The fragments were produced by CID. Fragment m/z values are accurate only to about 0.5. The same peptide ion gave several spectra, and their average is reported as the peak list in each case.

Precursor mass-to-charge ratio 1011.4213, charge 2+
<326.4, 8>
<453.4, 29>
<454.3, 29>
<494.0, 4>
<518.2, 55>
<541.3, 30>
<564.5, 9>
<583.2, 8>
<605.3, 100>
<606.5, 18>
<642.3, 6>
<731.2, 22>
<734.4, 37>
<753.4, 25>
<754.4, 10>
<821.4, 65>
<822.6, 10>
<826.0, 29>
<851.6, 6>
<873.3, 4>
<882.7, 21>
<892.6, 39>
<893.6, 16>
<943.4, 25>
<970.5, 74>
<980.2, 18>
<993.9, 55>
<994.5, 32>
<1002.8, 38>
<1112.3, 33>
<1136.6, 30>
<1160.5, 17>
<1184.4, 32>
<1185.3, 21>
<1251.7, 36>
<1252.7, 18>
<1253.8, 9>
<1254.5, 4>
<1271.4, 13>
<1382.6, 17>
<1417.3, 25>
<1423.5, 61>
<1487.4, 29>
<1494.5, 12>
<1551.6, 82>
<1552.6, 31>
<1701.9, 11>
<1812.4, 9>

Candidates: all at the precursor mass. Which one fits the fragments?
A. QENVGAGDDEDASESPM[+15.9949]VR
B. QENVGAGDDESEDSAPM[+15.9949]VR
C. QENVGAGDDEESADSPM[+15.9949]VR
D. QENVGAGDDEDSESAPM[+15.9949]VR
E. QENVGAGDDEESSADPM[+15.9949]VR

A
The b and y ion matches total 13 for A, 8 for B, 10 for C, 9 for D and 8 for E.

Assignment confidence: very strong, 99%
Ions assigned: {"y(4)": 518.2, "y(5)": 605.3, "y(6)": 734.4, "y(7)": 821.4, "y(8)": 892.6, "y(10)": 1136.6, "y(11)": 1251.7, "y(13)": 1423.5, "y(14)": 1494.5, "y(15)": 1551.6, "y(16)++": 826.0, "y(17)++": 882.7, "b(14)": 1417.3, "b(4)-H2O": 453.4, "b(8)-H2O": 753.4, "b(11)-H2O": 1112.3, "b(12)-NH3": 1184.4, "b(13)-NH3": 1271.4, "b(15)-NH3": 1487.4, "parent-H2O++": 1002.8, "y(7) iso1": 822.6, "y(8) iso1": 893.6, "b(12)-NH3 iso1": 1185.3, "y(11) iso1": 1252.7, "y(15) iso1": 1552.6}